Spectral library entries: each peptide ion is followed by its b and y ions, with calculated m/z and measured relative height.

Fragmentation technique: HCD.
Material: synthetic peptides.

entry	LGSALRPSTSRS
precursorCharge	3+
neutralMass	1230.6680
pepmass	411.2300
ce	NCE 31
171.113[5.0] [b2]  452.254[7.0] [y8++]  487.773[12.0] [y9++]
531.289[32.0] [y10++]  559.799[100.0] [y11++]  634.315[14.0] [y6]

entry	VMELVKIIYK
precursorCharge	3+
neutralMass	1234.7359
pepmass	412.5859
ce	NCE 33
147.113[83.0] [y1]  231.116[18.0] [b2]  310.176[100.0] [y2]
332.723[6.0] [y5++]  360.159[17.0] [b3]  382.257[6.0] [y6++]
423.260[58.0] [y3]  438.799[22.0] [y7++]  473.243[19.0] [b4]
503.321[20.0] [y8++]  536.344[54.0] [y4]  568.841[26.0] [y9++]
664.439[71.0] [y5]  763.508[60.0] [y6]  813.490[4.0] [b7]
876.592[47.0] [y7]  1005.634[18.0] [y8]

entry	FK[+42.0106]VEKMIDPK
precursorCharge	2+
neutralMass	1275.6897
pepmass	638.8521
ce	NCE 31
147.113[10.0] [y1]  244.166[100.0] [y2]  318.181[25.0] [b2]
359.193[3.0] [y3]  417.250[11.0] [b3]  546.292[6.0] [b4]
565.318[3.0] [y9++]  603.317[2.0] [y5]  674.387[3.0] [b5]
731.412[3.0] [y6]  805.428[10.0] [b6]  860.455[7.0] [y7]
918.512[8.0] [b7]  959.523[13.0] [y8]  1033.539[55.0] [b8]

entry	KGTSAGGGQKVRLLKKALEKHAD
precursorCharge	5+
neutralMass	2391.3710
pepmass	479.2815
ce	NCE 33
134.045[42.0] [y1]  186.124[10.1] [b2]  205.082[31.9] [y2]
223.124[2.9] [b5++]  251.635[4.3] [b6++]  287.171[7.2] [b3]
342.141[55.1] [y3]  356.685[5.8] [y6++]  374.203[56.5] [b4]
392.203[10.1] [y7++]  414.242[1.4] [b13+++]  445.241[17.4] [b5]
456.251[17.4] [y8++]  470.236[18.8] [y4]  474.624[2.9] [y12+++]
494.635[2.9] [b15+++]  502.262[8.7] [b6]  507.647[7.2] [y13+++]
520.298[5.8] [y9++]  537.334[7.2] [b16+++]  550.346[18.8] [y14+++]
559.283[5.8] [b7]  561.013[2.9] [b17+++]  593.032[10.1] [y15+++]
599.278[15.9] [y5]  612.039[21.7] [y16+++]  616.305[4.3] [b8]
631.046[37.7] [y17+++]  641.721[2.9] [b19+++]  650.053[100.0] [y18+++]
673.732[18.8] [y19+++]  677.402[5.8] [b14++]  702.743[17.4] [y20+++]
712.362[13.0] [y6]  741.449[4.3] [b15++]  760.967[2.9] [y13++]
783.400[17.4] [y7]  825.015[4.3] [y14++]  911.495[7.2] [y8]

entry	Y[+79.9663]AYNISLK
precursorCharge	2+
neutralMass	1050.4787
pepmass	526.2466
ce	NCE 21
147.113[18.0] [y1]  260.197[9.0] [y2]  315.074[44.0] [b2]
347.229[61.0] [y3]  369.213[5.0] [y6++]  460.313[25.0] [y4]
478.137[16.0] [b3]  574.356[54.0] [y5]  592.180[17.0] [b4]
705.264[31.0] [b5]  737.419[100.0] [y6]  792.296[3.0] [b6]
808.456[17.0] [y7]  905.380[5.0] [b7]

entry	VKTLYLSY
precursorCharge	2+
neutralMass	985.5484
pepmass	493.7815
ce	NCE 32
182.081[100.0] [y1]  228.171[9.0] [b2]  269.113[76.0] [y2]
329.218[4.0] [b3]  382.197[4.0] [y3]  442.302[6.0] [b4]
545.261[1.0] [y4]  605.366[13.0] [b5]  718.450[10.0] [b6]
805.482[5.0] [b7]  887.487[5.0] [y7]